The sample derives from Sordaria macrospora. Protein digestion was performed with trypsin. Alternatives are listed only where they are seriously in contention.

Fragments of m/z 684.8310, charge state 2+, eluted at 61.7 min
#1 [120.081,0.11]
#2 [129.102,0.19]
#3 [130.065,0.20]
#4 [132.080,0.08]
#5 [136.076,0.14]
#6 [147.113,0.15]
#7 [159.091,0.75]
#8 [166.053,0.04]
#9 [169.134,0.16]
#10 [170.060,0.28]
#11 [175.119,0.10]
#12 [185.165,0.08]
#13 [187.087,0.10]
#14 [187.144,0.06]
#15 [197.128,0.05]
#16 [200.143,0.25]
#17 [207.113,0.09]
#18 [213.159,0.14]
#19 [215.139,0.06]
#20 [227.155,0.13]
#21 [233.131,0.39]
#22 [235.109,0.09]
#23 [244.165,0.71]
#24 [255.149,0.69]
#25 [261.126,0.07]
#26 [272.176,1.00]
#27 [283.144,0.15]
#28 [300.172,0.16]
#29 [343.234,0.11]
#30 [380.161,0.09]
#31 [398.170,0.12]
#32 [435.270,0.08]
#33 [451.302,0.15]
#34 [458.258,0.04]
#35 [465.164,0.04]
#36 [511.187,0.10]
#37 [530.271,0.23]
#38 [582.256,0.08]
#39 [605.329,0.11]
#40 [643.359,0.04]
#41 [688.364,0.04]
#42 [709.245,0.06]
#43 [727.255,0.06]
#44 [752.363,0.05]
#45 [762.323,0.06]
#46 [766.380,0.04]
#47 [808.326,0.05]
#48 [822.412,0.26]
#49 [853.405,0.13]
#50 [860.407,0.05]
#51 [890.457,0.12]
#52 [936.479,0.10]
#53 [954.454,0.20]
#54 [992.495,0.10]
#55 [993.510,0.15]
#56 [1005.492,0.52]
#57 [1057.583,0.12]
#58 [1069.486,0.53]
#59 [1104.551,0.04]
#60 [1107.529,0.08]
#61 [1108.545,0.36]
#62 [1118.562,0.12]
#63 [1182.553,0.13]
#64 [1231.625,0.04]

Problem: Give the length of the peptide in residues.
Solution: Number of residues: 11.

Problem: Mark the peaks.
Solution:
120.081: imm F
129.102: y1-18
147.113: y1
159.091: imm W
244.165: y2
272.176: a2
300.172: b2
343.234: y3
458.258: y4
465.164: internal-DTTM(+15.99)
511.187: internal-TM(+15.99)FD
605.329: y5
688.364: y6-64
752.363: y6
853.405: y7
890.457: y8-64
954.454: y8
1005.492: y9-64
1069.486: y9

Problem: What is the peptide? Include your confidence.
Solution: WLDTTM(+15.99)FDVPK (prob. 0.99)

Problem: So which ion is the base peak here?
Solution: At m/z 272.176: a2, corresponding to the first 2 residues (WL), charge 1+, minus CO.

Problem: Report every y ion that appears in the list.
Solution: y1, y2, y3, y4, y5, y6, y7, y8 and y9.